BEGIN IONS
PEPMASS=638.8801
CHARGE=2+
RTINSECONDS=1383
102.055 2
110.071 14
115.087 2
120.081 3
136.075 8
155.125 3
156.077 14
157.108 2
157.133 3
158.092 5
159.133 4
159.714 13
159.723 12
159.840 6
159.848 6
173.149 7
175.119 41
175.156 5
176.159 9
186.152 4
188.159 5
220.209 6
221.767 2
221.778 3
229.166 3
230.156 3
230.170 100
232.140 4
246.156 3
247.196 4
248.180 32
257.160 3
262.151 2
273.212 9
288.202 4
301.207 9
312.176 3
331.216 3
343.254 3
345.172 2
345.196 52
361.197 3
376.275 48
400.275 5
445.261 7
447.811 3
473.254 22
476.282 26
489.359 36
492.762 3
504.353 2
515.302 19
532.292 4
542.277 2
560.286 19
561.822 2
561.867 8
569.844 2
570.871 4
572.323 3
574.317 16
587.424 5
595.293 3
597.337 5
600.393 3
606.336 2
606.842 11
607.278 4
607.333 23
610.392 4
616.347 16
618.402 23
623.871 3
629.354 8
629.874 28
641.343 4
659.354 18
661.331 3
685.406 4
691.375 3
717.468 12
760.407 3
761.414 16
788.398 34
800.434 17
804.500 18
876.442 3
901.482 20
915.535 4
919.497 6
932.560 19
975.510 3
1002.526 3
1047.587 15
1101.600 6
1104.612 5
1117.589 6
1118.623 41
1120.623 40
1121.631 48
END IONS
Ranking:
* [TMT6plex]-DQSVELK[TMT6plex], 99%
Modifications: a TMT 6/10/11-plex tag on the N-terminus and a TMT 6/10/11-plex tag on K7
Molecular formula: C50[13C]8H99N11[15N]2O18
Calculated monoisotopic mass: 1275.7440 Da
Matched intensity: 42%
From protein: RNA-binding protein KhpB (khpB, A0A6P1ZNG0)
Location: 60-66
Stretches of unproven order: none
Fragment annotation: y1 376.275; y2 489.359; y3 618.402; y4 717.468; y5 804.500; y6 932.560; b1 345.196; b2 473.254; b3 560.286; b4 659.354; b5 788.398; b6 901.482; y3-H2O 600.393; y6-NH3 915.535; b3-H2O 542.277; b4-H2O 641.343; a2 445.261; a3 532.292; a5 760.407; prec-H2O²⁺ 629.874; immonium E 102.055; tag ion 230.170

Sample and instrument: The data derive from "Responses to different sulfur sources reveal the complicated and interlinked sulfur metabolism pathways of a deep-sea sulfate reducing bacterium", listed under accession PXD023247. The sample derives from Oceanidesulfovibrio marinus. Sample conditions: run type: fraction series; strain: CS1; material: cells. Proteolytic enzyme: trypsin. How were the spectra acquired? On Q Exactive Plus, using HCD.